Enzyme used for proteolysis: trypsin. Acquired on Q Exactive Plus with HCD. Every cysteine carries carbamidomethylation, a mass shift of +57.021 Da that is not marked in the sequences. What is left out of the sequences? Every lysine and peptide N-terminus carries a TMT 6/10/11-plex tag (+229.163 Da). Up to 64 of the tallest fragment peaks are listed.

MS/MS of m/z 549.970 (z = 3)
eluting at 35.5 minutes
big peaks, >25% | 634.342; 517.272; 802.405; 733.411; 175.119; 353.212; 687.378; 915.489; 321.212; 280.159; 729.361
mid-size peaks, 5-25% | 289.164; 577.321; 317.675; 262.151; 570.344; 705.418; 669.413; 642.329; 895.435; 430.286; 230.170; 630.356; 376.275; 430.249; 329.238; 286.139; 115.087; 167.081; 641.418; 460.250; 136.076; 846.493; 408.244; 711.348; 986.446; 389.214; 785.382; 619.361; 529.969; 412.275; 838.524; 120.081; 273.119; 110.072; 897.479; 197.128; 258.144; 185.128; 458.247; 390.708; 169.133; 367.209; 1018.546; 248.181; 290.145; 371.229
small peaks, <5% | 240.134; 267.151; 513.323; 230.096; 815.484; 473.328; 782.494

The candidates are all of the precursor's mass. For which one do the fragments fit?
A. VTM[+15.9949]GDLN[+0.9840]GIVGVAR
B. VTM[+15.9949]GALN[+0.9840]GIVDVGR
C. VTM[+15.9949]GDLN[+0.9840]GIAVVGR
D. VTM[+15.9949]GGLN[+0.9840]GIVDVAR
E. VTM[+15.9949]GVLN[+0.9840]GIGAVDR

E, VTM[+15.9949]GVLN[+0.9840]GIGAVDR. Looking at matched b and y ions, we get 5 for A, 5 for B, 5 for C, 7 for D and 17 for E.

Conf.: 0.99
Explained peaks: y1 = 175.119 | intact tag = 230.170 | y2-NH3 = 273.119 | internal LN[+0.9840]G = 286.139 | y2 = 290.145 | b1 = 329.238 | y3 = 389.214 | b2-H2O = 412.275 | b2 = 430.286 | y9^2+ = 458.247 | y4 = 460.250 | b3-CH4SO = 513.323 | y5 = 517.272 | b4-CH4SO = 570.344 | b3 = 577.321 | y6 = 630.356 | b4 = 634.342 | b5-CH4SO = 669.413 | y7 = 687.378 | a5 = 705.418 | b5 = 733.411 | b6-CH4SO = 782.494 | y8-NH3 = 785.382 | y8 = 802.405 | b6 = 846.493 | y9-H2O = 897.479 | y9 = 915.489 | b8 = 1018.546